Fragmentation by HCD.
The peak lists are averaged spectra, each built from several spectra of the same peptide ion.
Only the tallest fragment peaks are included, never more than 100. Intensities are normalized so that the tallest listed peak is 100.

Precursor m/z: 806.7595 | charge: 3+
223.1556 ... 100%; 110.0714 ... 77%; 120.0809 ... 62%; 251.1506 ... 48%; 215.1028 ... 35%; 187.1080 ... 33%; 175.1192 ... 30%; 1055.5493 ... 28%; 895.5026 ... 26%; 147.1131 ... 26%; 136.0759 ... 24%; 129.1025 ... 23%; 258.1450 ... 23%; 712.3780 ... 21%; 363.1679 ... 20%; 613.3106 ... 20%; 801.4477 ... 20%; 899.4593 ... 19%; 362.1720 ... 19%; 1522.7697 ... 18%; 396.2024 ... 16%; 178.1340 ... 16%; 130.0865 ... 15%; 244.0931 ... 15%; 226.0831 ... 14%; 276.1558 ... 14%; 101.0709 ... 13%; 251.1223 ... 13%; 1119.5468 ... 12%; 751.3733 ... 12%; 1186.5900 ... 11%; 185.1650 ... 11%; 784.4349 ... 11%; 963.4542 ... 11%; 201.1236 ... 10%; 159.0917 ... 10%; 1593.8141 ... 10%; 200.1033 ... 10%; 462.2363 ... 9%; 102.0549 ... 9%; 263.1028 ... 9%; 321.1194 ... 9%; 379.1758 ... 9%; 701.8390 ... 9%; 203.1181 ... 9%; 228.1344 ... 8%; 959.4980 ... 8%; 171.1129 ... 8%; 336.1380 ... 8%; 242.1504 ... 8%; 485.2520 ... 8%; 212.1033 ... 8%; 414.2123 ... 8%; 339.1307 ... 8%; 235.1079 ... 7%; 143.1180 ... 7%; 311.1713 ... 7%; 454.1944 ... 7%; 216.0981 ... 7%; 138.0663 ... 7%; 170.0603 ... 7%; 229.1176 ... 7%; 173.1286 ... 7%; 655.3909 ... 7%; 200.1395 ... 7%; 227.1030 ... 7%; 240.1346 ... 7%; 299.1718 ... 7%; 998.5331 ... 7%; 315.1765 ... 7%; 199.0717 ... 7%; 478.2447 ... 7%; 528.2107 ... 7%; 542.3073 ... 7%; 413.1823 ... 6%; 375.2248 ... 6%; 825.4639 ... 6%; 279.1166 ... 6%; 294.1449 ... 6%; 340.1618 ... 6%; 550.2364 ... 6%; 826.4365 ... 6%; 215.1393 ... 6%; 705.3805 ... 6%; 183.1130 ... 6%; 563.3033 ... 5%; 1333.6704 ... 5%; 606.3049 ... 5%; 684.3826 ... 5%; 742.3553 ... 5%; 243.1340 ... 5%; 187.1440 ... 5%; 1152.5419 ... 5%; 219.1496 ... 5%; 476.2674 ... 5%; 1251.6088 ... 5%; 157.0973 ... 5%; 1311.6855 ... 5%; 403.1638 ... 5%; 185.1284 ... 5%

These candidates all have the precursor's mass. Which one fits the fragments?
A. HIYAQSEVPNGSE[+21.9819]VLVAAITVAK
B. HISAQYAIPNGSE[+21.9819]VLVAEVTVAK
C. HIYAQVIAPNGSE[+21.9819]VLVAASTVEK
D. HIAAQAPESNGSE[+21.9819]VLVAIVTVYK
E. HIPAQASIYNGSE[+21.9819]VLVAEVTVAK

C fits best.

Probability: 99%
Peak labels: 101.0709: imm Q, 102.0549: imm E, 110.0714: imm H, 129.1025: y1-H2O, 130.0865: y1-NH3, 136.0759: imm Y, 147.1131: y1, 223.1556: a2, 242.1504: int VAA, 251.1506: b2, 258.1450: y2-H2O, 276.1558: y2, 299.1718: int AQV, 340.1618: int APNG, 363.1679: int YAQ, 375.2248: y3, 396.2024: b3-H2O, 414.2123: b3, 462.2363: int YAQV, 476.2674: y4, 485.2520: b4, 563.3033: y5, 613.3106: b5, 684.3826: a6, 701.8390: b13 2+, 705.3805: y7, 712.3780: b6, 751.3733: b14 2+, 825.4639: b7, 1311.6855: y13, 1522.7697: y15, 1593.8141: y16